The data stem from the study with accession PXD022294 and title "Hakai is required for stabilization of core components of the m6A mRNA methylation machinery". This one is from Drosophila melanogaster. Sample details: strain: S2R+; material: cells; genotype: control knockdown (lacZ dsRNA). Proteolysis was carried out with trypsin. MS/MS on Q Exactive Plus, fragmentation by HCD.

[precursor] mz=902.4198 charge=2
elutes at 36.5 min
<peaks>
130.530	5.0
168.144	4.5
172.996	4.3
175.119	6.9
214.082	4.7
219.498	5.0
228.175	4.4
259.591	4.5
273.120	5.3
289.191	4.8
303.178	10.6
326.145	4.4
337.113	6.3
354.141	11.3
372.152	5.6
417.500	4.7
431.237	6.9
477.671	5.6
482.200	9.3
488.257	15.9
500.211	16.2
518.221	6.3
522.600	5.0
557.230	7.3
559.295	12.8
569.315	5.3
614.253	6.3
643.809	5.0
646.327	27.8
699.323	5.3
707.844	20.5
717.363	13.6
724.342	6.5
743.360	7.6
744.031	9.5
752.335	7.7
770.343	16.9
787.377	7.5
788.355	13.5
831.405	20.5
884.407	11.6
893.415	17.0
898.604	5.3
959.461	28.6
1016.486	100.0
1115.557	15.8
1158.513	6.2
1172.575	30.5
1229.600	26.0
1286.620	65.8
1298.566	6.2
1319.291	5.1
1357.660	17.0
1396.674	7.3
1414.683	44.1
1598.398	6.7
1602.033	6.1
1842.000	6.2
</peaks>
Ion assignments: 175.119 [y1 +R], 303.178 [y3 +GA], 431.237 [y5 +GA], 488.257 [y6 +G], 559.295 [y7 +A], 646.327 [y8 +S], 717.363 [y9 +A], 831.405 [y10 +N], 959.461 [y12 +GA], 1016.486 [y13 +G], 1115.557 [y14 +V], 1172.575 [y15 +G], 1229.600 [y16 +G], 1286.620 [y17 +G], 643.809 [y17++], 1357.660 [y18 +A], 1414.683 [y19 +G], 707.844 [y19++], 743.360 [y20++ +A], 518.221 [b7], 788.355 [b11], 1158.513 [b16], 1396.674 [y19-H2O], 699.323 [y19-NH3++], 214.082 [b3-H2O], 372.152 [b5-H2O], 500.211 [b7-H2O], 557.230 [b8-H2O], 614.253 [b9-H2O], 770.343 [b11-H2O], 1298.566 [b18-H2O], 893.415 [p-H2O++], 273.120 [internal-NAS]
Candidate peptides:
1. GSSSAGAGGGVGGANASAGGAGAR	very high
Calculated mass: 1802.8256 Da | Error: -0.3 ppm | Bond coverage: 17 of 23 | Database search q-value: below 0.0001 | Protein match: Homeotic protein female sterile (fs(1)h, P13709) | Protein positions: 905-928 | Observed mass: 1802.825 Da | Order not shown by the fragments: G1-S4, G13-A14, G20-A21, G22-A23